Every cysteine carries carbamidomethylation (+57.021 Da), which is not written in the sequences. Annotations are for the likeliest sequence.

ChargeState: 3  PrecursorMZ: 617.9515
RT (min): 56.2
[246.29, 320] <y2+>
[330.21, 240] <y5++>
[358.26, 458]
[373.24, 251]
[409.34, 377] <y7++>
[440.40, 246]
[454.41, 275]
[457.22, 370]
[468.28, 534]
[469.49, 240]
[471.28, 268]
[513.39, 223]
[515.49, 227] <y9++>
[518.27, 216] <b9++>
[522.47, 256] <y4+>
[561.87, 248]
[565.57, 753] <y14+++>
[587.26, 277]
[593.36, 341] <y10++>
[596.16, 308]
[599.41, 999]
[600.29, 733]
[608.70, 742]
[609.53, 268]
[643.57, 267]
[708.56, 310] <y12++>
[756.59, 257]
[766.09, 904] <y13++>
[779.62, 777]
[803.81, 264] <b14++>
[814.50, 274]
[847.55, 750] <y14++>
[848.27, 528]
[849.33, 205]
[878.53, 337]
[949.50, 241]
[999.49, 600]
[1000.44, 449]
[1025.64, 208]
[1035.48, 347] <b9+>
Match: GTYDMVRPDGTHFEAR (0.99)
Modifications: none; Calculated monoisotopic mass: 1850.8370 Da; Error: -2.3 ppm; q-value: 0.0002; From protein: Protein ApaG (MXAN_1536, Q1DC35); Protein positions: 100-115; Measured neutral mass: 1850.833 Da; Order taken from the database: G1-T2, M5-V6, P8-D9, G10-T11, F13-E14, A15-R16

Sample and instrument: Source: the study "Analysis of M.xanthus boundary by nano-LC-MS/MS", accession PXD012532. The sample is from Myxococcus xanthus DK 1622. Recorded for this sample: strain: DK1622; material: colony cells from interaction zone; medium: CTT agar (1.5%); pairing: wild type with wild type (non-boundary); genotype: wild type. Digest: trypsin. The instrument was LTQ Orbitrap Velos, and the fragmentation method was CID. Expect fragment mass errors of up to 0.5 m/z.